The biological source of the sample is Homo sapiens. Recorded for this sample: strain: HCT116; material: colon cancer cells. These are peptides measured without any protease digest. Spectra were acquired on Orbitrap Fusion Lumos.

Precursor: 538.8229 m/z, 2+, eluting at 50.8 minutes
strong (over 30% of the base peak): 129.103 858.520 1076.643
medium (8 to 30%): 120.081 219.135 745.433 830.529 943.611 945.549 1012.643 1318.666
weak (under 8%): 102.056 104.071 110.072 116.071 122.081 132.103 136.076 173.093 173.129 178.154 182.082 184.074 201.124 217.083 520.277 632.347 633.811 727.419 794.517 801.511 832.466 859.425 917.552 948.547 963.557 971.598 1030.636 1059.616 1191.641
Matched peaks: 132.103 [y1]; 219.135 [y2]; 801.511 [y7]; 948.547 [y8]; 632.347 [b5]; 745.433 [b6]; 858.520 [b7]; 945.549 [b8]; 201.124 [y2-H2O]; 727.419 [b6-H2O]; 794.517 [b7-CH4SO]; 917.552 [a8]; 1076.643 [parent]
Interpretation: KM(ox)LDKIISI
Match confidence: 0.99
Precursor mass error: +0.1 ppm | Explained intensity: 53% | Cleavages seen: 6 of 8 | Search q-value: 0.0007 | Residues the ladder does not order: L3-K5